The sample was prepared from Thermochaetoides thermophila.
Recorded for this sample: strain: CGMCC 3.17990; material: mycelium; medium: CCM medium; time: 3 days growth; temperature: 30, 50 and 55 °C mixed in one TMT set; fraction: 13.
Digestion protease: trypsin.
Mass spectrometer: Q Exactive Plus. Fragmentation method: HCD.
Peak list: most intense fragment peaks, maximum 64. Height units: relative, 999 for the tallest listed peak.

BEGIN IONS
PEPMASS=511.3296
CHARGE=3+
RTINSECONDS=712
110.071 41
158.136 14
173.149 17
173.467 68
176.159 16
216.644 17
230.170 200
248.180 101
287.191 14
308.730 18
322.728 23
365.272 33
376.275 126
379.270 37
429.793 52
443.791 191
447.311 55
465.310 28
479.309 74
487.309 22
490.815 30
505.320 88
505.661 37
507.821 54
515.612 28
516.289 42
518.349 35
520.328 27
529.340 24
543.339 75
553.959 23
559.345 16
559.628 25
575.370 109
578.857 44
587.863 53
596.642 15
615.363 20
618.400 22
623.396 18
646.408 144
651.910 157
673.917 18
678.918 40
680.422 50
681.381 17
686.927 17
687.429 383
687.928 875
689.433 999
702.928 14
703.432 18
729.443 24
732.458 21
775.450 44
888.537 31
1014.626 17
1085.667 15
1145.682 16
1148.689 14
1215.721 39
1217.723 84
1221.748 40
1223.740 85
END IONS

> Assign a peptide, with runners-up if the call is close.
[TMT6plex]-GK[TMT6plex]LEAGAAK[TMT6plex]
Assignment confidence: firm, 99%

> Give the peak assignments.
- y1+, 376.28
- y2+, 447.31
- y3+, 518.35
- y4+, 575.37
- y5+, 646.41
- y6+, 775.45
- y7+, 888.54
- y8++, 623.40
- b1+, 287.19
- b2++, 322.73
- b3++, 379.27
- b4++, 443.79
- b5++, 479.31
- b6+, 1014.63
- b6++, 507.82
- b7+, 1085.67
- b7++, 543.34
- b8++, 578.86
- intact tag, 230.17

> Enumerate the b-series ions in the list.
b1, b2, b3, b4, b5, b6, b7 and b8.

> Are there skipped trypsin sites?
Missed cleavage count: 1; located after K2.

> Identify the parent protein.
RNA recognition motif-containing protein (CTHT_0055180, G0SBX9, Chaetomium thermophilum), residues 460 to 468.